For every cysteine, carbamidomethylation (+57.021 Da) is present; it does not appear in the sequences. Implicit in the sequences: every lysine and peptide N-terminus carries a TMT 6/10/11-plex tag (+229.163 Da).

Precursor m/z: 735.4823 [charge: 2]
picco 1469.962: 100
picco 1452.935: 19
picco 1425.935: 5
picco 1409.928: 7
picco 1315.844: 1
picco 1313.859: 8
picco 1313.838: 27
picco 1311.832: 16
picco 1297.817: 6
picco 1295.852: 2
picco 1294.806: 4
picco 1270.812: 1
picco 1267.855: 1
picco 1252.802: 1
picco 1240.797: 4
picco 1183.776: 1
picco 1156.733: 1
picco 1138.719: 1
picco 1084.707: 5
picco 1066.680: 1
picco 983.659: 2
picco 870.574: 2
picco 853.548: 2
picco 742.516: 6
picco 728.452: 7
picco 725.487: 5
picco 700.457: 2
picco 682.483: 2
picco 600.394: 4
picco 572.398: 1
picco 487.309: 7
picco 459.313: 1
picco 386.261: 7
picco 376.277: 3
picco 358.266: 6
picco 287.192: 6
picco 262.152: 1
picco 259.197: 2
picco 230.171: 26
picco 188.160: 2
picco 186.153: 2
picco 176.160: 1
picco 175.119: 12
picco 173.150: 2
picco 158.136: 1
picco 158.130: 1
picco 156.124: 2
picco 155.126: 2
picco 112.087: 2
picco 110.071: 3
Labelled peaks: y1 +R (175.119), y4 +PLK (742.516), y5 +Q (870.574), y6 +I (983.659), y7 +T (1084.707), y8 +V (1183.776), b1 +G (287.192), b2 +V (386.261), b3 +T (487.309), b4 +I (600.394), b5 +Q (728.452), b8 +PLK (1295.852), y4-NH3 (725.487), y5-NH3 (853.548), a1 (259.197), a2 (358.266), a3 (459.313), a4 (572.398), a5 (700.457), a8 (1267.855), parent (1469.962), imm(R-NH3) (112.087), cleaved tag (230.171)
Matches:
#1 GVTIQPLKR	secure
Modifications: only the fixed ones; Calculated mass: 1468.9495 Da; Matched intensity: 63%; Bond coverage: 6 of 8; Protein: Large ribosomal subunit protein uL15m (MRPL15, Q9P015); Order not shown by the fragments: P6-K8

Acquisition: The material is from Homo sapiens. The sample: strain: iPSC line with NKX2-1 GFP and SFTPC tdTomato reporters; material: iPSC-derived alveolar epithelial type 2 cells; genotype: doxycycline-inducible KRAS G12D in AAVS1; extract: whole proteome; tmt mix: doxycycline vs vehicle. The proteins were cleaved with trypsin. Tandem mass spectra were obtained on Q Exactive HF-X. Fragments with a clear isotope pattern were recalculated as singly charged ions.